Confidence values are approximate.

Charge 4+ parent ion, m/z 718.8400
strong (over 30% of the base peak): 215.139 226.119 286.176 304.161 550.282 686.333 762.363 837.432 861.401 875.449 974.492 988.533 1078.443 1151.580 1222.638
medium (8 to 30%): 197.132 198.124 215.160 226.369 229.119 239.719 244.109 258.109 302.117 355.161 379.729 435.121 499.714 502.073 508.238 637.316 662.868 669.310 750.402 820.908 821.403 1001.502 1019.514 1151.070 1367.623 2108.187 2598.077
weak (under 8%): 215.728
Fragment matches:
y14^2: 861.401
y8: 974.492
y7: 837.432
b6: 686.333
b2-17: 226.119
y4: 550.282
y5: 637.316
b6-17: 669.310
internal-PQE: 355.161
y11: 1367.623
y6: 750.402
Leading candidate: KNPMTNYTTVPQEFMDHSISPFMR as its M+1 isotope
Confidence in the match: 0.90
Modified residues: none | Theoretical neutral mass: 2870.3190 Da | Share of listed intensity explained: 37% | Protein: Sulfotransferase 1A1 (SULT1A1, P50225) | Protein positions: 234-257 | Organism: Homo sapiens | Residues whose order the peaks leave open: K1-N6, Y7-V10, P11-E13, F14-D16, P21-R24

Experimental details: In terms of species, the sample is from Homo sapiens. Experimental condition: material: colon mucosa biopsy (sigmoid); clinical group: healthy control; method: nanoLC C18, Q Exactive Plus, positive DDA, label-free. Proteins were digested with trypsin. Ions fragmented via HCD.